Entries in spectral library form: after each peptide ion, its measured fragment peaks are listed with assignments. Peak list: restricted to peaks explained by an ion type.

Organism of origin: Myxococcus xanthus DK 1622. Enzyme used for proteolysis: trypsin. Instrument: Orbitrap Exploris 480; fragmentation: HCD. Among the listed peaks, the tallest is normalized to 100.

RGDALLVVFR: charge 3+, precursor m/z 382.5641
513.279, 100 "b5"
520.326, 81 "y4"
421.256, 76 "y3"
400.194, 57 "b4"
626.361, 48 "b6"
322.188, 32 "y2"
633.406, 30 "y5"
485.285, 25 "a5"
329.156, 25 "b3"
598.369, 20 "a6"
305.161, 12 "y2-NH3"
725.427, 7 "b7"
260.665, 5 "y4(2+)"
372.202, 4 "a4"
Certainty: confident, 99%